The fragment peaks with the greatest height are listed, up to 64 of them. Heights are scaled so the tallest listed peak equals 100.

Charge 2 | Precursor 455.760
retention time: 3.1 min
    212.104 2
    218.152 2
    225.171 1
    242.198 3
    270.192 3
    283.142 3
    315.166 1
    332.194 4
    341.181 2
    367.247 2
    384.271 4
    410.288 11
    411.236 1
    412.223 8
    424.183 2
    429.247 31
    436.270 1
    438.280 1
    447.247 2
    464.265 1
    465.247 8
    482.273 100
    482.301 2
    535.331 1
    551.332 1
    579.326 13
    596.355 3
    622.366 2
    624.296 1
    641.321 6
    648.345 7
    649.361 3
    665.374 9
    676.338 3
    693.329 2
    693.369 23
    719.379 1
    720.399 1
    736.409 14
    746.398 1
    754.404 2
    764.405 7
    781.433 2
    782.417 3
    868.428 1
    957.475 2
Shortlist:
1. RIPDPNAK | 99%
Calculated mass: 909.5032 Da
Matched intensity: 83%
Neutral mass: 909.505 Da
Order taken from the database: none
Peak identities:
    212.104 2 (int. PN)
    218.152 2 (y2)
    225.171 1 (n/a)
    242.198 3 (a2)
    270.192 3 (b2)
    283.142 3 (int. PNA)
    315.166 1 (y3-NH3)
    332.194 4 (y3)
    341.181 2 (n/a)
    367.247 2 (b3)
    384.271 4 (n/a)
    410.288 11 (n/a)
    411.236 1 (y4-H2O)
    412.223 8 (y4-NH3)
    424.183 2 (int. PDPN)
    429.247 31 (y4)
    436.270 1 (n/a)
    438.280 1 (n/a)
    447.247 2 (parent-NH3++)
    464.265 1 (b4-H2O)
    465.247 8 (b4-NH3)
    482.273 100 (b4)
    482.301 2 (n/a)
    535.331 1 (n/a)
    551.332 1 (a5)
    579.326 13 (b5)
    596.355 3 (n/a)
    622.366 2 (n/a)
    624.296 1 (y6-NH3)
    641.321 6 (y6)
    648.345 7 (n/a)
    649.361 3 (n/a)
    665.374 9 (a6)
    676.338 3 (b6-NH3)
    693.329 2 (n/a)
    693.369 23 (b6)
    719.379 1 (n/a)
    720.399 1 (n/a)
    736.409 14 (y7-H2O)
    746.398 1 (b7-H2O)
    754.404 2 (y7)
    764.405 7 (b7)
    781.433 2 (n/a)
    782.417 3 (n/a)
    868.428 1 (n/a)
    957.475 2 (n/a)

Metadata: Organism(s): Adineta vaga. Sample details: material: whole animal soluble protein extract. Proteolysis was carried out with trypsin. Instrument of acquisition: timsTOF Pro.